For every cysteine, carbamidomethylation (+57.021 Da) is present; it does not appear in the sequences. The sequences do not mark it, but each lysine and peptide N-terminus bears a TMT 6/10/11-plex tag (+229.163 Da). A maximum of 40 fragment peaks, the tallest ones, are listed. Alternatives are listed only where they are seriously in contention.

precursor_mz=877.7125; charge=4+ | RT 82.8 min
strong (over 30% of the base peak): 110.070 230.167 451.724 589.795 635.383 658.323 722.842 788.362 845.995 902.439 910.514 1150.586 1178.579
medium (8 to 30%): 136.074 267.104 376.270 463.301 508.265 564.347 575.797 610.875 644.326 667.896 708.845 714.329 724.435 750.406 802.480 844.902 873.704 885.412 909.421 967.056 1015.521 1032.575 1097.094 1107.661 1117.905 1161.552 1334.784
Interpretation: TREGNDLYHEMIESGVINLKDATSK (almost certain, 99%)
Modified residues: only the fixed ones
Elemental formula: C143[13C]12H254N37[15N]3O49S
Calculated monoisotopic mass: 3506.8648 Da
Mass error: -12.5 ppm
Cleavages seen: 18 of 24
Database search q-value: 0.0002
Measured neutral mass: 3506.821 Da
Annotated peaks: 376.270 is y1 +K | 463.301 is y2 +S | 564.347 is y3 +T | 635.383 is y4 +A | 750.406 is y5 +D | 1107.661 is y6 +K | 610.875 is y7^2 +L | 1334.784 is y8 +N | 667.896 is y8^2 | 724.435 is y9^2 +I | 802.480 is y11^2 +GV | 845.995 is y12^2 +S | 910.514 is y13^2 +E | 967.056 is y14^2 +I | 1032.575 is y15^2 +M | 1097.094 is y16^2 +E | 902.439 is b6 | 451.724 is b6^2 | 1015.521 is b7 +L | 508.265 is b7^2 | 1178.579 is b8 +Y | 589.795 is b8^2 | 658.323 is b9^2 +H | 722.842 is b10^2 +E | 788.362 is b11^2 +M | 844.902 is b12^2 +I | 909.421 is b13^2 +E | 885.412 is b6-17 | 1161.552 is b8-17 | 714.329 is b10-17^2 | 1150.586 is a8 | 267.104 is internal HE | 110.070 is imm H | 136.074 is imm Y | 230.167 is cleaved tag

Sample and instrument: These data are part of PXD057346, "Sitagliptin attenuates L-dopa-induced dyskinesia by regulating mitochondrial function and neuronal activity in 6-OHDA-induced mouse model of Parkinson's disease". The sample is from Mus musculus. The sample: run type: fraction series; material: striatum; mixed conditions: vehicle + L-dopa and sitagliptin + L-dopa; fraction: fraction 07. The sample was digested using trypsin. The fragmentation method was HCD, and the measurements were made on Orbitrap Exploris 240.